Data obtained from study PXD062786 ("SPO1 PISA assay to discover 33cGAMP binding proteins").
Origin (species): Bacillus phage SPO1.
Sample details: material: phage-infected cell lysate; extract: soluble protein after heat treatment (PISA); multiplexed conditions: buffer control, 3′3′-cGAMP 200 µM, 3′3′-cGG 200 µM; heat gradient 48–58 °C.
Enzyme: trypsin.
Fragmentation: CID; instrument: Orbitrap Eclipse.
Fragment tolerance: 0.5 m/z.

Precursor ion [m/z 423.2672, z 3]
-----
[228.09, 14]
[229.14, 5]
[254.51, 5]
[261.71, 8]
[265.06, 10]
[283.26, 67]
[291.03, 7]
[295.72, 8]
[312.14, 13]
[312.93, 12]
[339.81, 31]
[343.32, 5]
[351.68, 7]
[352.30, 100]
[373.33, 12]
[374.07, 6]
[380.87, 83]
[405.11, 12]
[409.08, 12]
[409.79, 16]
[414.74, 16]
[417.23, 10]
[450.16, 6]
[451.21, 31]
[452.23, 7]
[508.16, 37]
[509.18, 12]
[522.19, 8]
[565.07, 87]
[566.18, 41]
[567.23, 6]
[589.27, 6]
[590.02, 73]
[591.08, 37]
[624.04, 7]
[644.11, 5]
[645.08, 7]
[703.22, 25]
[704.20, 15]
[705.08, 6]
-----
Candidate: [TMTpro]-GEVIGGK[TMTpro] (fairly confident)
Modified residues: a TMTpro tag on the N-terminus and a TMTpro tag on K7
Molecular formula: C44[13C]14H100N10[15N]4O16
Theoretical neutral mass: 1266.7793 Da
Precursor error: +0.4 ppm
Matched intensity: 77%
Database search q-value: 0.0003
Measured neutral mass: 1266.780 Da
Order not shown by the fragments: G1-V3
Peak labels: 352.30 = b4++; 565.07 = y3; 380.87 = b5++; 590.02 = b3; 283.26 = y3++; 566.18 = y3 iso1; 508.16 = y2; 591.08 = b3 iso1; 339.81 = y4++; 451.21 = y1; 703.22 = b4; 704.20 = b4 iso1; 409.08 = b6++; 509.18 = y2 iso1; 417.23 = prec-H2O+++; 452.23 = y1 iso1; 254.51 = y2++